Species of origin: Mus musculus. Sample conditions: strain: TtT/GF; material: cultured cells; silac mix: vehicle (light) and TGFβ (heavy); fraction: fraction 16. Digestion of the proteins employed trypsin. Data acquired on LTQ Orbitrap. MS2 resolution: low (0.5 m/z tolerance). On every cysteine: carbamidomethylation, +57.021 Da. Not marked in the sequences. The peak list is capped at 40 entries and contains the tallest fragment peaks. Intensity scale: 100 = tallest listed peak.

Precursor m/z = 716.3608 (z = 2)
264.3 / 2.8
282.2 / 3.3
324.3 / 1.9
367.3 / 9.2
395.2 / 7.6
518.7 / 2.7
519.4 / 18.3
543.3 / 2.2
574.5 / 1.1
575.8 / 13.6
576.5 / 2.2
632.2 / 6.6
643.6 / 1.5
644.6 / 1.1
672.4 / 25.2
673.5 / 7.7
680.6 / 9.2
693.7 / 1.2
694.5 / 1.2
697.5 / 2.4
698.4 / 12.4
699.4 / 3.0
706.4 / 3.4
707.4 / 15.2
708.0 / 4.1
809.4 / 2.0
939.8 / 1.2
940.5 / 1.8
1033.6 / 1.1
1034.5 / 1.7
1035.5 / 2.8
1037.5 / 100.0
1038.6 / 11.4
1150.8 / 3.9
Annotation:
543.3  y4
809.4  y6
1037.5  y8
519.4  y8^2+
395.2  b4
367.3  a4
575.8  y9^2+ or b10^2+
680.6  y5 or y11^2+
707.4  p-H2O^2+
1038.6  y8 iso1
Sequence: APLIPMEHCTTR[+6.0201], 99%
Modifications: a heavy SILAC label on R12
Precursor mass error: -2.5 ppm
From protein: SPARC (Sparc, P07214)
Taxon: Mus musculus
Precursor neutral mass: 1430.707 Da
Residues whose order the peaks leave open: A1-I4, P5-M6, E7-H8, C9-R12